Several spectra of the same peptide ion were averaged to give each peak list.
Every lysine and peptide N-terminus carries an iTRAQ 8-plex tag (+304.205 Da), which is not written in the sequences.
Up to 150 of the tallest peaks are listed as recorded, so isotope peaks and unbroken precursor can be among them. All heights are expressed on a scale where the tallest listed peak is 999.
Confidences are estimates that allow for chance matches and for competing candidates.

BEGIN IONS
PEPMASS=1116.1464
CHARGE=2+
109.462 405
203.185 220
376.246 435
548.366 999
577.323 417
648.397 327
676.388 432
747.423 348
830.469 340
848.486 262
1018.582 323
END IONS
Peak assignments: y2 +PK (548.366) | b1 +A (376.246) | b4 +GSG (577.323) | b5 +V (676.388) | b6 +A (747.423) | b7 +T (848.486) | b9 +LG (1018.582) | b7-H2O (830.469) | a5 (648.397)
Sequence: AGSGVATLGLPDSPGVPK 0.90
Elemental formula: C85[13C]14H167N25[15N]2O30
Calculated mass: 2230.2783 Da
Matched intensity: 86%
Bond coverage: 7 of 17

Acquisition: In terms of species, the sample is from Arabidopsis thaliana. Precursors were fragmented using HCD.